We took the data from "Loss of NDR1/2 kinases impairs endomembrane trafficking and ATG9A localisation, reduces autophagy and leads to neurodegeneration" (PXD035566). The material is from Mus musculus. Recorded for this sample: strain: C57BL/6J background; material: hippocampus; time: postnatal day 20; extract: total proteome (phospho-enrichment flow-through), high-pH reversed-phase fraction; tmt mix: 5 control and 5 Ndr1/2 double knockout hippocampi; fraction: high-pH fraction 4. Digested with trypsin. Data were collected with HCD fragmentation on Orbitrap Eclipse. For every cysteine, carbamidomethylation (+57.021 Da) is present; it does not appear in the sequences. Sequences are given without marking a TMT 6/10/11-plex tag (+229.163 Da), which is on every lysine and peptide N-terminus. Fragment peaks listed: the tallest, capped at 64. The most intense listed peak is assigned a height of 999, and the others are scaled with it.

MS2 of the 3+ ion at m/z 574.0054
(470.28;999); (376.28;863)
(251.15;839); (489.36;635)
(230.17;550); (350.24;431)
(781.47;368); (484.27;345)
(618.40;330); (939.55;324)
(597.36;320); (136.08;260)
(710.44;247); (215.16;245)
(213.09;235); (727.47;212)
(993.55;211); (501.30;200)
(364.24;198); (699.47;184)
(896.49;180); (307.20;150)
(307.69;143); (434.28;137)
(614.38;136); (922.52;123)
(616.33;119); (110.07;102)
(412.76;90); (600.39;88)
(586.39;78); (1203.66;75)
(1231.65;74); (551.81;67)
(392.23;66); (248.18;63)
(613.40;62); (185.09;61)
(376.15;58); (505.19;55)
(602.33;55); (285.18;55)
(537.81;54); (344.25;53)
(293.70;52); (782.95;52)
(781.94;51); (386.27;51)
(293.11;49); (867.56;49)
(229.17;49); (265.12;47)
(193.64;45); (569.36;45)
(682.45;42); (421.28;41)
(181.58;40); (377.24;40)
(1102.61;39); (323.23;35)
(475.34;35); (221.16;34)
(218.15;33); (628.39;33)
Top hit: RDILPDYELK
Match probability: 0.99
Modified residues: only the fixed ones
Molecular formula: C73[13C]8H132N16[15N]2O22
Backbone bonds with an ion: 9 of 9
Source protein: Gamma-aminobutyric acid type B receptor subunit 1 (Gabbr1, Q9WV18)
Order not shown by the fragments: none
Interpreted peaks:
Imm-Y	136.08
internal PD-CO	185.09
b1++	193.64
internal PD	213.09
tag ion	230.17
b2++	251.15
internal YE-CO	265.12
internal YE	293.11
b3++	307.69
b4++	364.24
internal PDY	376.15
y1+	376.28
b1+	386.27
b5++	412.76
b6++	470.28
b2-NH3+	484.27
y2+	489.36
b2+	501.30
internal PDYE	505.19
b7++	551.81
a3+	586.39
b3-NH3+	597.36
y3-H2O+	600.39
b3+	614.38
b8++	616.33
y3+	618.40
a4+	699.47
b4-NH3+	710.44
b4+	727.47
y4+	781.47
y5+	896.49
b6-NH3+	922.52
b6+	939.55
y6+	993.55
b7+	1102.61
a8+	1203.66
b8+	1231.65